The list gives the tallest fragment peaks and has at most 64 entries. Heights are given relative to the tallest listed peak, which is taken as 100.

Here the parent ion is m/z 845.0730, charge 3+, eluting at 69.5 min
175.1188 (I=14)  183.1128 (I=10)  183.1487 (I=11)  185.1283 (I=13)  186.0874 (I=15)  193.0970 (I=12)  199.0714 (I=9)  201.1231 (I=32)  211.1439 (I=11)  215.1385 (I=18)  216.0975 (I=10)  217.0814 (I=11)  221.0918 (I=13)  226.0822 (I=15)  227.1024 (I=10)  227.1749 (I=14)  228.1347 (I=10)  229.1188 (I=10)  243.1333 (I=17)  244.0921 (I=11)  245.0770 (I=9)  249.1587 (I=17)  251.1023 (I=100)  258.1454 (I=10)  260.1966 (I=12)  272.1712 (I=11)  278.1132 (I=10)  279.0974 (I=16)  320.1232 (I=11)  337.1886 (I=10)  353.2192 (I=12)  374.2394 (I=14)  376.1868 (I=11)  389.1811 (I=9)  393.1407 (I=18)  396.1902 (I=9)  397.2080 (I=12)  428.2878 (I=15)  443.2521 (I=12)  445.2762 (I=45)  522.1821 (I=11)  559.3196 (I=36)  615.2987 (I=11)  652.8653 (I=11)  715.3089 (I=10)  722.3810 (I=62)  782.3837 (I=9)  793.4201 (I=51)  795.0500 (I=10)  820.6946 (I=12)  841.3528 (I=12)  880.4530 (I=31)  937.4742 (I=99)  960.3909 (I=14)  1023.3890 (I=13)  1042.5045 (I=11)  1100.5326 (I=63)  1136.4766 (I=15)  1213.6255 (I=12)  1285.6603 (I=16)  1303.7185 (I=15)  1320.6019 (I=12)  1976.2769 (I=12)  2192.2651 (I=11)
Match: DYNEN[Deamidated]GLSELLALYGSAYNANIK
Estimated probability: 0.90
Other candidates: none found
Chemical formula: C112H169N27O40 | Monoisotopic mass: 2532.2020 Da | Error: -1.9 ppm | Share of listed intensity explained: 73% | Cleavages seen: 15 of 22 | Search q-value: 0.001 | Precursor neutral mass: 2532.197 Da | Residues whose order the peaks leave open: D1-Y2, N5-E9, L11-A12, I22-K23
Peak identities:
- int(LS-H2O), 183.1128
- int(LA), 185.1283
- int(NA), 186.0874
- int(YG-CO), 193.0970
- int(SE-H2O), 199.0714
- int(LS), 201.1231
- int(EL-CO), 215.1385
- int(GSA), 216.0975
- int(SE), 217.0814
- int(YG), 221.0918
- int(NE-H2O), 226.0822
- int(LL), 227.1749
- int(NI), 228.1347
- int(EL), 243.1333
- int(NE), 244.0921
- int(EN[Deamidated]), 245.0770
- a2, 251.1023
- int(GLS), 258.1454
- y2, 260.1966
- int(YN), 278.1132
- b2, 279.0974
- y3, 374.2394
- b3, 393.1407
- int(LSEL), 443.2521
- y4, 445.2762
- b4, 522.1821
- y5, 559.3196
- y6, 722.3810
- y7, 793.4201
- y8, 880.4530
- y9, 937.4742
- b9, 1023.3890
- y10, 1100.5326
- b10, 1136.4766
- y11, 1213.6255
- b12, 1320.6019

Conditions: The digesting enzyme was trypsin. Tandem mass spectra were obtained on Q Exactive by means of HCD fragmentation.